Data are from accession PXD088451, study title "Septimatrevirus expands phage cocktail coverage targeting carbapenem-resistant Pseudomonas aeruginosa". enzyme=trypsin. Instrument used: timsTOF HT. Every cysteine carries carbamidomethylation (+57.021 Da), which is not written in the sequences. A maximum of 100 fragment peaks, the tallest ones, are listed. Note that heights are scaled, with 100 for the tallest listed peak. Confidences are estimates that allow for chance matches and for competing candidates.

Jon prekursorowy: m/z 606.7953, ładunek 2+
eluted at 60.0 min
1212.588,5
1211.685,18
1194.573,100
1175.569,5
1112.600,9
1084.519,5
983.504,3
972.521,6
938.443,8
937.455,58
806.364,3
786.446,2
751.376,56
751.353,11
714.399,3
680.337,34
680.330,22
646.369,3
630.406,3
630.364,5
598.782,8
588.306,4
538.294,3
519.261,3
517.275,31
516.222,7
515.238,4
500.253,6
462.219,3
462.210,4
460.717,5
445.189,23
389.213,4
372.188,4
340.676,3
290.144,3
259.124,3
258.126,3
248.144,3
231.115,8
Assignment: QFWAYQVDR - 0.99
Molecular formula: C57H77N15O15
Monoisotopic mass: 1211.5724 Da
Explained intensity: 53%
Bonds covered: 7 of 8
Peak annotations: 290.144 = y2; 389.213 = y3; 517.275 = y4; 680.337 = y5; 340.676 = y5^2+; 751.376 = y6; 937.455 = y7; 1084.519 = y8; 462.210 = b3; 372.188 = y3-17; 500.253 = y4-17; 460.717 = y7-17^2+; 258.126 = b2-18; 445.189 = b3-17; 515.238 = b4-18; 516.222 = b4-17; 806.364 = b6-18; 248.144 = a2; 1212.588 = parent